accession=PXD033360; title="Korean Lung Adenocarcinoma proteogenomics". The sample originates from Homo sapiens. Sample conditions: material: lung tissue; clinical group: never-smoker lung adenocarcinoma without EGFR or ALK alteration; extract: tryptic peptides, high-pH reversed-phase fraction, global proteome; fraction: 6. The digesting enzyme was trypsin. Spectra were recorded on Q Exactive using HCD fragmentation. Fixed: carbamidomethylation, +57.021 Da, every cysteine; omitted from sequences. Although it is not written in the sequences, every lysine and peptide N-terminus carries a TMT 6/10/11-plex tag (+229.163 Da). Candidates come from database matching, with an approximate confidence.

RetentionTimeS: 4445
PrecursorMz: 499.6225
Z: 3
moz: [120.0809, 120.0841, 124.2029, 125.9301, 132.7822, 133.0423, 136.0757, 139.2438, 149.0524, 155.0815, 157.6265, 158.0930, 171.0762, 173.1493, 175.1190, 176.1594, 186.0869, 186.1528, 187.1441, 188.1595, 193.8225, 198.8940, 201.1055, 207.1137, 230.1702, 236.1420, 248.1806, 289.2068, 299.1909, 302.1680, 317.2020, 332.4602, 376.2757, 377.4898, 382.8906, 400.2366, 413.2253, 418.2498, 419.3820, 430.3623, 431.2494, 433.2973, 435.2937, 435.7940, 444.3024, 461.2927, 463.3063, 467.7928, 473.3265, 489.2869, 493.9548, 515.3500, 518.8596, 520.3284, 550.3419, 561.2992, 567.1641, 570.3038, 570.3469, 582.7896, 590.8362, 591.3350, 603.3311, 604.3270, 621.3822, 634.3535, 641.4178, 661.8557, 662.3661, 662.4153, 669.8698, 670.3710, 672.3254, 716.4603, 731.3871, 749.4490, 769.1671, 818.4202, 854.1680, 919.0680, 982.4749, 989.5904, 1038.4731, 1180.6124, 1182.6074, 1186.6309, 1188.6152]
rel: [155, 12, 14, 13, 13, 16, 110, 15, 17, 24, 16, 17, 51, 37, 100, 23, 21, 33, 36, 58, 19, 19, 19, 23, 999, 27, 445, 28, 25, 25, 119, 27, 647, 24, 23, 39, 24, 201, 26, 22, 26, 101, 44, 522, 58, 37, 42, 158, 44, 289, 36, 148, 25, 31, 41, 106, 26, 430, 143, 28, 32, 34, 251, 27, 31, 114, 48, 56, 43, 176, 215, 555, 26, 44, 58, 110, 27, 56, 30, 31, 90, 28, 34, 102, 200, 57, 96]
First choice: STANQSFRK
Match confidence: 99%
Modifications: only the fixed ones
Chemical formula: C59[13C]8H111N17[15N]2O19
Calculated mass: 1495.8513 Da
Explained intensity: 41%
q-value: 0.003
Order taken from the database: F7-R8
Assigned peaks: 120.0809 (imm(F)) | 230.1702 (cleaved tag) | 289.2068 (a1) | 317.2020 (b1) | 376.2757 (y1) | 400.2366 (b2-H2O) | 418.2498 (b2) | 461.2927 (a3) | 489.2869 (b3) | 515.3500 (y2-NH3) | 561.2992 (b8 2+) | 590.8362 (y8 2+) | 591.3350 (y8 2+ isotope) | 603.3311 (b4) | 662.4153 (y3-NH3) | 731.3871 (b5) | 749.4490 (y4-NH3) | 818.4202 (b6)